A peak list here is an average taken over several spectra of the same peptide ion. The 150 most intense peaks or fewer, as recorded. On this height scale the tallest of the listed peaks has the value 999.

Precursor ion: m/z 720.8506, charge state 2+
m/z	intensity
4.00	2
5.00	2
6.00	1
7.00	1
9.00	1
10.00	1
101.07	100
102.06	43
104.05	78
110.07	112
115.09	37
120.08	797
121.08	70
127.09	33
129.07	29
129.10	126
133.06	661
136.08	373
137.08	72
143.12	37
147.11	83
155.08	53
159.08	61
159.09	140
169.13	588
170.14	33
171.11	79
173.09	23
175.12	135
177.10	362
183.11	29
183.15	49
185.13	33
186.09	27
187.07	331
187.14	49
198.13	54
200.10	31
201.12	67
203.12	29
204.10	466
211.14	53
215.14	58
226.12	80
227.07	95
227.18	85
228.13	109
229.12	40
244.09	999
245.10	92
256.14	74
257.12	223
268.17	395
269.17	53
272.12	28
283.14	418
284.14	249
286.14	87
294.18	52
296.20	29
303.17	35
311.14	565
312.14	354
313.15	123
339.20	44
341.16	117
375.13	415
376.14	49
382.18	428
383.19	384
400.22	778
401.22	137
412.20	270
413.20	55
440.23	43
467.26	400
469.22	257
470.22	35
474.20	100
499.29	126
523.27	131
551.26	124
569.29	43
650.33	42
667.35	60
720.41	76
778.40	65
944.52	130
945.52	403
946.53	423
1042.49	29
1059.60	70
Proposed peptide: DQMVGPWQVPVAN (prob. 0.99)
Elemental formula: C64H97N17O19S; Explained intensity: 40%; Bonds covered: 8 of 12; Source protein: Phosphoribosylformylglycinamidine synthase (purL, P15254); Residues whose order the peaks leave open: D1-Q2, G5-Q8
Annotated peaks: {"244.09": "b2", "400.22": "y4", "133.06": "y1", "204.10": "y2", "375.13": "b3", "268.17": "PVA internal", "187.07": "y2-NH3", "412.20": "PWQ internal", "469.22": "GPWQ internal", "159.09": "imm(W)", "401.22": "y4 iso1", "499.29": "y5", "341.16": "GPW internal", "474.20": "b4", "101.07": "imm(Q)", "227.07": "b2-NH3", "245.10": "b2 iso1", "286.14": "y3-NH3", "104.05": "imm(M)", "413.20": "PWQ internal iso1", "269.17": "PVA internal iso1", "376.14": "b3 iso1", "440.23": "VGPW internal", "303.17": "y3", "470.22": "GPWQ internal iso1", "296.20": "VPV internal", "186.09": "y2-H2O"}

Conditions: The sample comes from Escherichia coli. These are HCD spectra.